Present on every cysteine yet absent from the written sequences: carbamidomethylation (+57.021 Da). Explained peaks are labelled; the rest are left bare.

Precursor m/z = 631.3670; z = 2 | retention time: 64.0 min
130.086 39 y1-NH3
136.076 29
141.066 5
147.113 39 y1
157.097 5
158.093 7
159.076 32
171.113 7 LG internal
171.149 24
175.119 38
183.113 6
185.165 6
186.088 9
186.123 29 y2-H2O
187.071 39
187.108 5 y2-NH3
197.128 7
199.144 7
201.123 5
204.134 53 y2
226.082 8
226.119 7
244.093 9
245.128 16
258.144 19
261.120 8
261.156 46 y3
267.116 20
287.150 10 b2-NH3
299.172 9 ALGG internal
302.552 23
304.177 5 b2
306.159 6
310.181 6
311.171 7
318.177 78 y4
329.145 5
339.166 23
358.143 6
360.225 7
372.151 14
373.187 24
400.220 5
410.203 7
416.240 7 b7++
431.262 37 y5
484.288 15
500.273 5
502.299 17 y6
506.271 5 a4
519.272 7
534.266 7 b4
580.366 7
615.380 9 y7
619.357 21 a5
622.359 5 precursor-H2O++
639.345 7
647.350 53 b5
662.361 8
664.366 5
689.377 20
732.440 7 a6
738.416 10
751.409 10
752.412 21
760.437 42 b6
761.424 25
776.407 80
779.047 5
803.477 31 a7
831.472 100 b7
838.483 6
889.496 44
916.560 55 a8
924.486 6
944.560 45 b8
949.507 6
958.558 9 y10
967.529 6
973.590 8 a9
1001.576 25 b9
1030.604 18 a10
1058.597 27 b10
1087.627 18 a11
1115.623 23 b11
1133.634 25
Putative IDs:
* FRETILALGGGK [very strong]
Mods: none
Elemental formula: C57H96N16O16
Calculated mass: 1260.7190 Da
Matched intensity: 54%
Cleavages seen: 9 of 11
Protein's organism: Cajanus cajan
Observed mass: 1260.719 Da
Order not fixed by the main ion series: F1-R2, E3-T4

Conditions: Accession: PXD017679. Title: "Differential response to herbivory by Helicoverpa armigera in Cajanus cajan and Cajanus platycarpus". Species sampled: Cajanus cajan. The sample: material: leaf. The enzyme used for digestion was trypsin. The instrument was Q Exactive HF.